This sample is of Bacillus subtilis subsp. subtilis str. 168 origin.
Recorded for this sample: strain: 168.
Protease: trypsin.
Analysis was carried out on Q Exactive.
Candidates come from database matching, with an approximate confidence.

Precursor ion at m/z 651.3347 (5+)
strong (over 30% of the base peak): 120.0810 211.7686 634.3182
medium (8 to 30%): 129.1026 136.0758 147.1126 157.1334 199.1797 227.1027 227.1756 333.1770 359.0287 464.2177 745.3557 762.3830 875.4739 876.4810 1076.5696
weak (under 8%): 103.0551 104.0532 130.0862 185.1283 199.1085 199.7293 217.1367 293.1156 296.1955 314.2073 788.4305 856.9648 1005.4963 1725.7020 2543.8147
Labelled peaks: [(147.11, "y1 +K"), (333.18, "y3 +GE"), (464.22, "y4 +M"), (634.32, "y6 +GI"), (762.38, "y7 +Q"), (875.47, "y8 +L"), (856.96, "b15++"), (129.10, "y1-H2O"), (130.09, "y1-NH3"), (745.36, "y7-NH3"), (199.11, "PE-CO internal"), (227.10, "PE internal"), (293.12, "YE internal"), (296.20, "LVT-H2O internal"), (314.21, "LVT internal"), (104.05, "imm(M)"), (120.08, "imm(F)"), (136.08, "imm(Y)"), (876.48, "y8 isotope")]
Best candidate: RAAEISKFDLVTHMIYEFPELQGIMGEK
Estimated probability: 90%
Molecular formula: C147H230N36O43S2 | Theoretical neutral mass: 3251.6359 Da | Error: +0.4 ppm | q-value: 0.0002 | Source protein: Glycine--tRNA ligase beta subunit (glyS, P54381) | Location: 388-415 | Precursor neutral mass: 3251.637 Da | Order taken from the database: R1-I15, Y16-E20, G23-I24, G26-E27